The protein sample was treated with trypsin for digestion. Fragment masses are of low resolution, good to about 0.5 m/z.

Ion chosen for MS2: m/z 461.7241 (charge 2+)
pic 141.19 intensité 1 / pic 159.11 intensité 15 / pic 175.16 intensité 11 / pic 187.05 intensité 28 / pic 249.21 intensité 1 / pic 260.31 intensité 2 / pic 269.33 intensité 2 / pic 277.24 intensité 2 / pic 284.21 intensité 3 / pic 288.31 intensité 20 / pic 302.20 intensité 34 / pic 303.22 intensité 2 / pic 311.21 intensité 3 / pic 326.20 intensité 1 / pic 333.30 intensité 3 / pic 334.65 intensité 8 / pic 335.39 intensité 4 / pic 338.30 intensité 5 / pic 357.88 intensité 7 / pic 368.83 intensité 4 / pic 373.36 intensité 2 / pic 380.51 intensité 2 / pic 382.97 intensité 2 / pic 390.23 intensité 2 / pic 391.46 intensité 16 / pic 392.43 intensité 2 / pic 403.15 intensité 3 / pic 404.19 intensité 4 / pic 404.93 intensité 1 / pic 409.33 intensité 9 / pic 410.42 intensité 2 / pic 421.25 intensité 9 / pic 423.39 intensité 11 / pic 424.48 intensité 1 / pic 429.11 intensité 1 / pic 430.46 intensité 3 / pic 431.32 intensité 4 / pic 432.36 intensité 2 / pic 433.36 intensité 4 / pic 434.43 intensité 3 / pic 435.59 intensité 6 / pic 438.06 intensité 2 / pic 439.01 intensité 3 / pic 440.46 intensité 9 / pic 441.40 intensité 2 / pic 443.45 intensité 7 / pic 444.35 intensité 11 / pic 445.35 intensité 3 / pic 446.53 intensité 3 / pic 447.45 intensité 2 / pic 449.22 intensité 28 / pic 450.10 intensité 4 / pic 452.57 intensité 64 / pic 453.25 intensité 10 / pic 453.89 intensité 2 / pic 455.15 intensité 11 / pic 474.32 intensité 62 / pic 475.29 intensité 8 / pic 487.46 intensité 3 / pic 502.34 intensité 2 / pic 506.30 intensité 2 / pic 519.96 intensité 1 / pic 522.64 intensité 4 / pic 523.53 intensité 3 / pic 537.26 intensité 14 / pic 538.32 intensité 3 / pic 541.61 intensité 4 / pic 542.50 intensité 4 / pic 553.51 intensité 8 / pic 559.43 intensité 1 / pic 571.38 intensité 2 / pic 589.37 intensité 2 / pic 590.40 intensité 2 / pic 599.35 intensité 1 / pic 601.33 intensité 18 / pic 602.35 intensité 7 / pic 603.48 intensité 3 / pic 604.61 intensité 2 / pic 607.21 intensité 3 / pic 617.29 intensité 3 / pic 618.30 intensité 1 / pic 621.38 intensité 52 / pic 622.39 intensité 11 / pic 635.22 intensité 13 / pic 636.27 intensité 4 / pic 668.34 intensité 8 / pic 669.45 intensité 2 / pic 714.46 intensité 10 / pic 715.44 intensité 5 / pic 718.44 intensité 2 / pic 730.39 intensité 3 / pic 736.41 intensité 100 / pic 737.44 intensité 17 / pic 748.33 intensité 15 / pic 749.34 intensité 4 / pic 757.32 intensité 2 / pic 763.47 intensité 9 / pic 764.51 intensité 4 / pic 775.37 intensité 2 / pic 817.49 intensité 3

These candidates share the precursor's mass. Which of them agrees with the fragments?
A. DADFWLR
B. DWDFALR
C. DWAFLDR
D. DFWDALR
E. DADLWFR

A
b and y ions that find a matching peak: 13 for A, 9 for B, 9 for C, 7 for D and 10 for E.

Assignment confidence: secure
Assigned peaks: y(5) at 736.41 | parent-18^2 at 452.57 | y(3) at 474.32 | y(4) at 621.38 | b(3) at 302.20 | b(2) at 187.05 | b(4) at 449.22 | y(2) at 288.31 | y(5) iso1 at 737.44 | b(6) at 748.33 | b(5) at 635.22 | y(4) iso1 at 622.39 | y(1) at 175.16 | a(4) at 421.25 | y(3) iso1 at 475.29 | b(4) iso1 at 450.10 | b(5) iso1 at 636.27 | b(6) iso1 at 749.34 | b(5)-18 at 617.29 | b(6)-18 at 730.39 | b(3)-18 at 284.21 | y(4)^2 at 311.21 | b(5)-18 iso1 at 618.30